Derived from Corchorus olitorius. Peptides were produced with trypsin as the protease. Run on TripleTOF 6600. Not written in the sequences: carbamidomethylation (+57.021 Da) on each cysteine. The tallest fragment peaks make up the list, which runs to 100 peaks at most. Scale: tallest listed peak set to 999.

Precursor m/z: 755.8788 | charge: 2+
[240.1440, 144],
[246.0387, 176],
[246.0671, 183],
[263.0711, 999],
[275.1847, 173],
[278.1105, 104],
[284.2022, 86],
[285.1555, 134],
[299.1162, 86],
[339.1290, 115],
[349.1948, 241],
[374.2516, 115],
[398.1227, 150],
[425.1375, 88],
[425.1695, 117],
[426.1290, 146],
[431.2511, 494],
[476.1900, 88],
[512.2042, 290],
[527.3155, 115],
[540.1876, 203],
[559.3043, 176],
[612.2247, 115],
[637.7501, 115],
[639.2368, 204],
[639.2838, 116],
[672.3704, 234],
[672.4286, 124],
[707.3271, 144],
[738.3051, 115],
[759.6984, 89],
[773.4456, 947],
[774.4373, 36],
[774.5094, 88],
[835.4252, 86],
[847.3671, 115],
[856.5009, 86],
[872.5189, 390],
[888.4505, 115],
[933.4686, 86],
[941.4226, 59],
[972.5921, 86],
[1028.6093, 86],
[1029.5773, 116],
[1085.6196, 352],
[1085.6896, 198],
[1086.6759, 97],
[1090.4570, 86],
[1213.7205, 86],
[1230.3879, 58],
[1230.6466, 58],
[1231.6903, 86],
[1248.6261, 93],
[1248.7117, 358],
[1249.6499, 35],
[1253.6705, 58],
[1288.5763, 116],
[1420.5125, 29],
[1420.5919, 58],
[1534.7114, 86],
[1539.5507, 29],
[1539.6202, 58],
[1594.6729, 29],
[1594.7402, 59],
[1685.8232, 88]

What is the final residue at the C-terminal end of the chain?
Lysine (K)

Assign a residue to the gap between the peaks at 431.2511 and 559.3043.
Observed difference: 128.0532. Matching residue: glutamine (Q). Residue mass: 128.0586.

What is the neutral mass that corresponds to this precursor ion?
1509.743 Da, found by subtracting 1.00728 from the m/z and multiplying the difference by 2.

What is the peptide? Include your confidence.
DM(+15.99)YGGVVTLQGVQK - confident

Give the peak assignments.
b2+ 263.0711 | int. YGG 278.1105 | int. QGV 285.1555 | y3+ 374.2516 | a3+ 398.1227 | b3+ 426.1290 | y4+ 431.2511 | b5+ 540.1876 | y5+ 559.3043 | b6+ 639.2368 | y6+ 672.4286 | b7+ 738.3051 | y7+ 773.4456 | y7+ iso1 774.4373 | y8+ 872.5189 | b9-CH4SO+ 888.4505 | y10+ 1028.6093 | y11+ 1085.6196 | y12-H2O+ 1230.6466 | y12-NH3+ 1231.6903 | y12+ 1248.7117

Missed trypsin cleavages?
None.